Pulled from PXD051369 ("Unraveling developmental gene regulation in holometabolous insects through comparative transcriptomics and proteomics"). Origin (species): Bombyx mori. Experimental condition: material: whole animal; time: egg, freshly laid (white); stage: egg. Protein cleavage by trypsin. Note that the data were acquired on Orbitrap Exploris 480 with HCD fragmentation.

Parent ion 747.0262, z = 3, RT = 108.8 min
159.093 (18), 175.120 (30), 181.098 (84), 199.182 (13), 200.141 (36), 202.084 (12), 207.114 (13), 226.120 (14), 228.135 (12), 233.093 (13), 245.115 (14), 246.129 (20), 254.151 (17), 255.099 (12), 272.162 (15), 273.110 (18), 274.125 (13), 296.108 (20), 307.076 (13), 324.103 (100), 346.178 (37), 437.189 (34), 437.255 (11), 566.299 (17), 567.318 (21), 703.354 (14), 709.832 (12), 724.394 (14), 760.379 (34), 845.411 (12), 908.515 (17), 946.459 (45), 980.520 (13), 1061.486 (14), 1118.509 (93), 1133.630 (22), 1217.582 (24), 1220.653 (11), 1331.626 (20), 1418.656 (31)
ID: YC[Carbamidomethyl]LLGTLSNVGDWGHEYVR
Assignment confidence: firm
Lower-ranked matches: none
Modifications: carbamidomethylation on C2
Molecular formula: C100H147N27O30S
Calculated monoisotopic mass: 2238.0528 Da
Error: +1.8 ppm
Intensity explained: 62%
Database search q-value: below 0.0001
Protein match: 26S proteasome non-ATPase regulatory subunit 2 (A0A8R1WNQ0)
Taxon: Bombyx mori
Observed mass: 2238.057 Da
Order taken from the database: Y1-C2, G5-L7, Y17-V18
Interpreted peaks:
159.093 18 immonium W
175.120 30 y(1)
181.098 84 ?
199.182 13 ?
200.141 36 ?
202.084 12 int(SN)
207.114 13 ?
226.120 14 ?
228.135 12 ?
233.093 13 ?
245.115 14 ?
246.129 20 int(C[Carbamidomethyl]L-CO)
254.151 17 int(LGT-H2O)
255.099 12 ?
272.162 15 int(LGT)
273.110 18 ?
274.125 13 int(C[Carbamidomethyl]L)
296.108 20 a(2)
307.076 13 ?
324.103 100 b(2)
346.178 37 ?
437.189 34 b(3)
437.255 11 y(3)
566.299 17 y(4)
567.318 21 ?
703.354 14 y(5)
709.832 12 y(12)^2
724.394 14 ?
760.379 34 y(6)
845.411 12 y(15)^2
908.515 17 ?
946.459 45 y(7)
980.520 13 ?
1061.486 14 y(8)
1118.509 93 y(9)
1133.630 22 ?
1217.582 24 y(10)
1220.653 11 ?
1331.626 20 y(11)
1418.656 31 y(12)